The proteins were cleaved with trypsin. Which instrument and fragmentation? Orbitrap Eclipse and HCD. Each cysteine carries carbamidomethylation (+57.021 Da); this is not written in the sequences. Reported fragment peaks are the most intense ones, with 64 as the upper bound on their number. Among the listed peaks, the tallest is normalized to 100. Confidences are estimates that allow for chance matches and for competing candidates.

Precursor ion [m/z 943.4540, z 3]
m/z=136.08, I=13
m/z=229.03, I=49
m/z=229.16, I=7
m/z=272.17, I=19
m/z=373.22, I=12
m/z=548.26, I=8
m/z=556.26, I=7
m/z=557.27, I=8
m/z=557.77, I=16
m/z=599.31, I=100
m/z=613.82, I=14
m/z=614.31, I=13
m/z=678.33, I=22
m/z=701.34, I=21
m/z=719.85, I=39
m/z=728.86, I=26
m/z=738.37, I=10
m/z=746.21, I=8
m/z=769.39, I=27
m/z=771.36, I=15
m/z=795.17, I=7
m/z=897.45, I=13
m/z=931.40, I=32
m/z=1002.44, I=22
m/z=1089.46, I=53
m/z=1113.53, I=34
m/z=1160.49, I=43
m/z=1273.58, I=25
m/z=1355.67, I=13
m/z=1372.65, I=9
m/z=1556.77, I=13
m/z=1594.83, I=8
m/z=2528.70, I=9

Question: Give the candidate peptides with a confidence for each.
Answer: SRPCSLPVSELETVIASACGDPETPR
Certainty: very high

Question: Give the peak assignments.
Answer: y2 (272.17), y3 (373.22), b10-H2O^2 (548.26), b10^2 (557.27), y5 (599.31), b11^2 (613.82), b12^2 (678.33), b6 (701.34), b13-H2O^2 (719.85), b13^2 (728.86), b14-H2O^2 (769.39), y7 (771.36), b8 (897.45), y8 (931.40), y9 (1002.44), y10 (1089.46), b10 (1113.53), y11 (1160.49), y12 (1273.58), b12 (1355.67), y13 (1372.65)